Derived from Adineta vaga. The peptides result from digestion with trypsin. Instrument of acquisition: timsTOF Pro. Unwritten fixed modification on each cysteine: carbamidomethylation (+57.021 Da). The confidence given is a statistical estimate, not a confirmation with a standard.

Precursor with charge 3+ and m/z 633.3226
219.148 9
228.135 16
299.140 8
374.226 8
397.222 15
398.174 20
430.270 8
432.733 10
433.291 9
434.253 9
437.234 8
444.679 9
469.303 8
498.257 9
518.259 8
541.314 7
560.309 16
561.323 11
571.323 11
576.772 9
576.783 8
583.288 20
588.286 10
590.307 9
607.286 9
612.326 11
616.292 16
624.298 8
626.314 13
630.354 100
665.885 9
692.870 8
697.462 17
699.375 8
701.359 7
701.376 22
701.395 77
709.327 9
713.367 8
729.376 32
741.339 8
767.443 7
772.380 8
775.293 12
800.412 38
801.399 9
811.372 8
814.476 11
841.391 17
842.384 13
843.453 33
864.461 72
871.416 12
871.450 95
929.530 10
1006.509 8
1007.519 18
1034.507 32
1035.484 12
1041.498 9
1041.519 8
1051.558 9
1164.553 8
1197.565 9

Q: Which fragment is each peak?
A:
| m/z | ion |
|---|---|
| 430.270 | y4 |
| 630.354 | y6 +AE |
| 701.395 | y7 +A |
| 864.461 | y8 +Y |
| 432.733 | y8²⁺ |
| 871.416 | y16²⁺ |
| 616.292 | b5 |
| 729.376 | b6 +L |
| 800.412 | b7 +A |
| 871.450 | b8 +A |
| 1034.507 | b9 +Y |
| 1197.565 | b10 +Y |
| 541.314 | y5-H2O |
| 576.783 | y11-NH3²⁺ |
| 701.376 | a6 |
| 843.453 | a8 |
| 1006.509 | a9 |
| 398.174 | internal AYY |

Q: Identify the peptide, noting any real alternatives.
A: RADCILAAYYAAEAALR
Match confidence: 99%

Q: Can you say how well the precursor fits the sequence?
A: We calculate m/z 633.3245, so the error is -3.0 ppm.

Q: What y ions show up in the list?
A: y4, y6, y7, y8 and y16.

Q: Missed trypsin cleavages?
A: The peptide has 1, after R1.